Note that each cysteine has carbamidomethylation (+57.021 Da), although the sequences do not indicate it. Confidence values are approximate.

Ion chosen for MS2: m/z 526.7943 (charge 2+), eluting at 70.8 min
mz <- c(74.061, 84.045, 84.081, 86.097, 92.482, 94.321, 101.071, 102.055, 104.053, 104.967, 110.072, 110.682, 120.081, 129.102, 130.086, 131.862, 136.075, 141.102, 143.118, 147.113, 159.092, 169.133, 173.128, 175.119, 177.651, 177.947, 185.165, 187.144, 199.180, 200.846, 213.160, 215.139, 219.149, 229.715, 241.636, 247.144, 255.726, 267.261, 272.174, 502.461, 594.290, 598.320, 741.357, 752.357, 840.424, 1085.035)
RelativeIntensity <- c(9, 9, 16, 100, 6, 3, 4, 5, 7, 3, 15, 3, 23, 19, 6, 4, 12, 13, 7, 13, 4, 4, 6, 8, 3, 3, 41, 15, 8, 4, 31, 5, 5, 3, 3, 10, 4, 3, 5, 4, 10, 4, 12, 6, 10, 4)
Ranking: {"VLVFSQMTK": "high, 98%"}
Chemical formula: C48H81N11O13S; Error: +0.4 ppm; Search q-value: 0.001; Stretches of unproven order: V1-L2, S5-T8
Fragment assignments: 147.11 = y1, 594.29 = y5, 741.36 = y6, 840.42 = y7, 213.16 = b2, 129.10 = y1-H2O, 130.09 = y1-NH3, 185.17 = a2, 219.15 = int(VF-CO), 247.14 = int(VF), 74.06 = Imm-T, 84.05 = Imm-Q-NH3, 84.08 = Imm-K-NH3, 86.10 = Imm-L/I, 101.07 = Imm-Q, 104.05 = Imm-M, 120.08 = Imm-F

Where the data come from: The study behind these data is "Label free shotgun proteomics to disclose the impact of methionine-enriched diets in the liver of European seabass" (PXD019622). organism=Dicentrarchus labrax. The digesting enzyme was trypsin. Source instrument: Q Exactive.